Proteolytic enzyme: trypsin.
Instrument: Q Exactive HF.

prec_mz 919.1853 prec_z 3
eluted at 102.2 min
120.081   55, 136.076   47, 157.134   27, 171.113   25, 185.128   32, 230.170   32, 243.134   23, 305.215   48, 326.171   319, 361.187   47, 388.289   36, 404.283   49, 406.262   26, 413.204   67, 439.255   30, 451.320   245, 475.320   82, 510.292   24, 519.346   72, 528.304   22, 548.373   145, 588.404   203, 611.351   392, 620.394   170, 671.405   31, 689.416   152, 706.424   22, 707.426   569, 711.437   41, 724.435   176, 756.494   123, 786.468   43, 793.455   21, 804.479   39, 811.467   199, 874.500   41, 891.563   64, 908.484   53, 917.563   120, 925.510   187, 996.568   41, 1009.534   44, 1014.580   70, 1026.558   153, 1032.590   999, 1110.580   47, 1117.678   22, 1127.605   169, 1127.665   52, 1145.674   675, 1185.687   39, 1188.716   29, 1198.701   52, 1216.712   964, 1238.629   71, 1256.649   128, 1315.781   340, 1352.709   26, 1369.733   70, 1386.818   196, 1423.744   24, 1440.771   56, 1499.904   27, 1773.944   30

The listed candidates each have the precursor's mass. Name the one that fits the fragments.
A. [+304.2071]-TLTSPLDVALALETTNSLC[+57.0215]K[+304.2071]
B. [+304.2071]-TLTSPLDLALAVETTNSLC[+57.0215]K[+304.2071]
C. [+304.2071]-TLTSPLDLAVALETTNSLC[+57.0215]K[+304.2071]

C

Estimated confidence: very high
Matched peaks: internal LA-CO at 157.134, internal AV at 171.113, internal LA at 185.128, internal LE at 243.134, tag ion at 305.215, internal PLD at 326.171, b1+ at 406.262, internal SPLD at 413.204, internal PLDL at 439.255, y1+ at 451.320, internal PLDLA at 510.292, b2+ at 519.346, y2+ at 611.351, b3+ at 620.394, b4-H2O+ at 689.416, y3-H2O+ at 706.424, b4+ at 707.426, y3+ at 724.435, b5-H2O+ at 786.468, y4-H2O+ at 793.455, b5+ at 804.479, y4+ at 811.467, y5-NH3+ at 908.484, b6+ at 917.563, y5+ at 925.510, y6-NH3+ at 1009.534, b7-H2O+ at 1014.580, y6+ at 1026.558, b7+ at 1032.590, y7-NH3+ at 1110.580, a8+ at 1117.678, y7+ at 1127.605, b8-H2O+ at 1127.665, b8+ at 1145.674, a9+ at 1188.716, b9-H2O+ at 1198.701, b9+ at 1216.712, y8-H2O+ at 1238.629, y8+ at 1256.649, b10+ at 1315.781, y9-NH3+ at 1352.709, y9+ at 1369.733, b11+ at 1386.818, y10-NH3+ at 1423.744, y10+ at 1440.771, b12+ at 1499.904